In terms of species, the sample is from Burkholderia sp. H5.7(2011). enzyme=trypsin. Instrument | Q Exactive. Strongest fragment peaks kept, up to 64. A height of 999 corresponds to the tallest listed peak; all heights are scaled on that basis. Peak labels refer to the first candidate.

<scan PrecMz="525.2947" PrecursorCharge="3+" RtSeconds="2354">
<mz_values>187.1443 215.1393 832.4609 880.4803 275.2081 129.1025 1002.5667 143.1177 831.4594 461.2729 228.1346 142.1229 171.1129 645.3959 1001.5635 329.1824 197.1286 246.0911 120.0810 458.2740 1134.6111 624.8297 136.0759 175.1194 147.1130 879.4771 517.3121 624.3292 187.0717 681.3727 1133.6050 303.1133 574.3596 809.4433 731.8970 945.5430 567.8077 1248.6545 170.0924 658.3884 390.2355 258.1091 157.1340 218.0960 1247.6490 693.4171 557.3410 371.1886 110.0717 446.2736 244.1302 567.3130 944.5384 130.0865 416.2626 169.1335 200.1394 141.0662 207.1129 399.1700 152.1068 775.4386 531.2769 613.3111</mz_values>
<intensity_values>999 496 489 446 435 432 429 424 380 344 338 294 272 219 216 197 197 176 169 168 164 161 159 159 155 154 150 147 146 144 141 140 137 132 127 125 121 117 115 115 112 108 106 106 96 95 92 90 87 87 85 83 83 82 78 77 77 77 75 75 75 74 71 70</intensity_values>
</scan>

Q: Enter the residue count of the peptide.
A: Residues: 15.

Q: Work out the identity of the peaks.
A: y1 = 147.1130 | y2 = 275.2081 | y3 = 390.2355 | y4 = 461.2729 | y5 = 574.3596 | y6 = 645.3959 | y8 = 831.4594 | y9 = 944.5384 | y10 = 1001.5635 | b2 = 215.1393 | y1-H2O = 129.1025 | y1-NH3 = 130.0865 | b2-H2O = 197.1286 | a2 = 187.1443 | internal GLG = 228.1346 | internal GEA = 258.1091 | internal NMG = 303.1133 | internal TLN = 329.1824

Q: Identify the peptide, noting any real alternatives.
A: ITLNMGLGEAIADKK
Est. probability: 0.99
Competing matches: nothing close

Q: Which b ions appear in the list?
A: b2.